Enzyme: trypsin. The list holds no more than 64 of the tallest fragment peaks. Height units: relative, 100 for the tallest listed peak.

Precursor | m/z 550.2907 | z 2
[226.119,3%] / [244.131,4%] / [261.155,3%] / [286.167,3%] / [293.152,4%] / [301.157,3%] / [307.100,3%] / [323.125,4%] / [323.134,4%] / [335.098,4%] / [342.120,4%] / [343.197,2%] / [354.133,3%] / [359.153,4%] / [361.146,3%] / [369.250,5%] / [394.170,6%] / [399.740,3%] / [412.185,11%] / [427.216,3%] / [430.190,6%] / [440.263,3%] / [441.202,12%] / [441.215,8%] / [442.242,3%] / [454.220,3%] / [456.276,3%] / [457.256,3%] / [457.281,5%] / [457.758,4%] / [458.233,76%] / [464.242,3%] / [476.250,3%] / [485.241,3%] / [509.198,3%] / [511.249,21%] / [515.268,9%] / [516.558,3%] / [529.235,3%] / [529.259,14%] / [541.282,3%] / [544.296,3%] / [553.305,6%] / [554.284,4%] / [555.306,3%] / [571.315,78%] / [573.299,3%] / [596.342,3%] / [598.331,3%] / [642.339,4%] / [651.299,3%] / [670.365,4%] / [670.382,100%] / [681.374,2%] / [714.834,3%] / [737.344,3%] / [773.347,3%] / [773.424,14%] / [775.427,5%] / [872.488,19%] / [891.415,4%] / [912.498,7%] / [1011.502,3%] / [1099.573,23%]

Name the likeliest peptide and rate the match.
ADDKVLPGER [secure]

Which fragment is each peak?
{"458.233": "y4", "571.315": "y5", "670.382": "y6", "399.740": "y7^2", "457.256": "y8^2", "430.190": "b4", "529.259": "b5", "642.339": "b6", "441.202": "y4-NH3", "553.305": "y5-H2O", "554.284": "y5-NH3", "1011.502": "y9-NH3", "412.185": "b4-H2O", "511.249": "b5-H2O", "454.220": "b9-H2O^2", "541.282": "precursor-H2O^2", "1099.573": "precursor", "343.197": "int. DKV", "359.153": "int. DDK", "456.276": "int. DKVL"}

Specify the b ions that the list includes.
b4, b5 and b6.

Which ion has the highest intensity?
For m/z 670.382, the assignment is y6: the last 6 residues (VLPGER), charge 1+.